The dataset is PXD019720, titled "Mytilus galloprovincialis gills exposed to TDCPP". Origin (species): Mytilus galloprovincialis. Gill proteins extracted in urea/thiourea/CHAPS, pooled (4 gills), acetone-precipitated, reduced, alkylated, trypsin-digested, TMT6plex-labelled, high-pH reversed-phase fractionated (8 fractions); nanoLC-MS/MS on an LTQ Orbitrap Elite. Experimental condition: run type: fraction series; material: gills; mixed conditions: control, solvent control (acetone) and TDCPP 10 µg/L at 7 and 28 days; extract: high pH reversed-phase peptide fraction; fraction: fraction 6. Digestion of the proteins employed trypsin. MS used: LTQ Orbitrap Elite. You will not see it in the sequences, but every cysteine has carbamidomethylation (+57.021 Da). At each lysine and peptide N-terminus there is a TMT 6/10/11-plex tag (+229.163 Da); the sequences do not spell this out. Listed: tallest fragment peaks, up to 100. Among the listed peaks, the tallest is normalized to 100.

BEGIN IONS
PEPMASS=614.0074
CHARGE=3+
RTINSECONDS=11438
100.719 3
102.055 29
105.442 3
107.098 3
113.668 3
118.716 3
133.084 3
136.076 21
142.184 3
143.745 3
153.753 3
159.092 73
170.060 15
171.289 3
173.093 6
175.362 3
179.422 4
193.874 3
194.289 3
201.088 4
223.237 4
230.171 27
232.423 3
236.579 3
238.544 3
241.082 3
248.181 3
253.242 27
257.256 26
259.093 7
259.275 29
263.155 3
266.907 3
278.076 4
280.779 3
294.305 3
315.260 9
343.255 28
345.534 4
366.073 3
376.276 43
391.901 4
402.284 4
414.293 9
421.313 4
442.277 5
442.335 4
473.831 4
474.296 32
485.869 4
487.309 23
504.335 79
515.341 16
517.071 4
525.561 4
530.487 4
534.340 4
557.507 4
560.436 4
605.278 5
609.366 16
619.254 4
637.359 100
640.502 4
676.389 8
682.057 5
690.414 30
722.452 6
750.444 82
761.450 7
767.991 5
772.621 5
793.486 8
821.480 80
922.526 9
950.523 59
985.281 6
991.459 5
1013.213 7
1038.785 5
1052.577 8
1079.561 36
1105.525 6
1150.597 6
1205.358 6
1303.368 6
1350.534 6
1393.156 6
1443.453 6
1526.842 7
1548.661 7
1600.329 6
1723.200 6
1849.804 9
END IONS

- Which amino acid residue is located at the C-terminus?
  K (lysine).

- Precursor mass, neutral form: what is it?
  Evaluating 3 × (m/z − 1.00728) gives 1839.000 Da.

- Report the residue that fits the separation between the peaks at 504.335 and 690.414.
  Subtraction gives 186.079, which matches the residue mass of tryptophan (W) (186.079).

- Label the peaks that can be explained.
  376.276 y1
504.335 y2
690.414 y3
761.450 y4
343.255 b1
474.296 b2
637.359 b3
750.444 b4
821.480 b5
950.523 b6
1079.561 b7
1150.597 b8
487.309 y2-NH3
315.260 a1
609.366 a3
722.452 a4
793.486 a5
922.526 a6
173.093 int AE-CO
201.088 int AE
241.082 int EE-H2O
259.093 int EE
102.055 imm E
136.076 imm Y
159.092 imm W
230.171 tag ion

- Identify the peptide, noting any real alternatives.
  IMYLAEEAWQK, probability 99%